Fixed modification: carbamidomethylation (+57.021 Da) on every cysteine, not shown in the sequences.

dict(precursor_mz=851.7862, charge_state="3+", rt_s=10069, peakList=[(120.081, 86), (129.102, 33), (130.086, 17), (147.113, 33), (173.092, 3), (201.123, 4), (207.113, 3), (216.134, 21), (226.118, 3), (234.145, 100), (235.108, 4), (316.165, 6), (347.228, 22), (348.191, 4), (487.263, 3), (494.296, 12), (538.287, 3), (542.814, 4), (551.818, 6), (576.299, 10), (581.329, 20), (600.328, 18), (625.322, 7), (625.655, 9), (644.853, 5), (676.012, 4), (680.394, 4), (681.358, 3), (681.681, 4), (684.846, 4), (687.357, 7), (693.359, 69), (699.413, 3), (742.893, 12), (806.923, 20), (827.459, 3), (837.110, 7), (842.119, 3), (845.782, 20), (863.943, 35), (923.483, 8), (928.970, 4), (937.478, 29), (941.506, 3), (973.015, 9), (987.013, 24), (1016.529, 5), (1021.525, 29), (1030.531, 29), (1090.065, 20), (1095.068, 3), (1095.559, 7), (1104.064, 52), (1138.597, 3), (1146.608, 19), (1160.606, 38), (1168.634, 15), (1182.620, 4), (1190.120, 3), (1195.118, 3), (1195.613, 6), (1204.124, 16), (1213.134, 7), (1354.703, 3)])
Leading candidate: ATASRLVTQRDADVQNFVSFISK
Certainty: secure
Mods: none; Molecular formula: C111H181N33O36; Calculated monoisotopic mass: 2552.3347 Da; Precursor error: +0.8 ppm; Backbone bonds with an ion: 15 of 22; Neutral mass: 2552.337 Da
Interpreted peaks: 234.15 is y(2), 120.08 is imm F, 693.36 is b(13)(2+), 1104.06 is b(20)(2+), 1160.61 is b(21)(2+), 863.94 is b(16)(2+), 129.10 is y(1)-18, 147.11 is y(1), 1030.53 is b(19)(2+), 1021.53 is b(19)-18(2+), 937.48 is b(17)(2+), 987.01 is b(18)(2+), 347.23 is y(3), 216.13 is a(3), 581.33 is y(5), 845.78 is precursor-18(3+), 806.92 is b(15)(2+), 1146.61 is y(20)-18(2+), 600.33 is b(11)(2+), 130.09 is y(1)-17, 1204.12 is b(22)(2+), 1168.63 is y(10), 742.89 is b(14)(2+), 494.30 is y(4), 1095.56 is b(20)-17(2+), 1195.61 is b(22)-17(2+), 542.81 is b(10)(2+), 235.11 is internal-SF, 680.39 is y(6), 348.19 is internal-SFI, 684.85 is b(13)-17(2+), 1182.62 is b(11)-17, 928.97 is b(17)-17(2+), 201.12 is internal-VT, 173.09 is b(2), 1195.12 is b(22)-18(2+), 941.51 is y(8), 487.26 is b(5), 207.11 is internal-SF-28, 699.41 is b(7), 1354.70 is y(12), 827.46 is y(7), 226.12 is b(3)-18

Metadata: The analysed material came from Homo sapiens. Sample details: method: Q Exactive, LC-MS/MS. The protease here was trypsin. MS/MS fragmentation: HCD.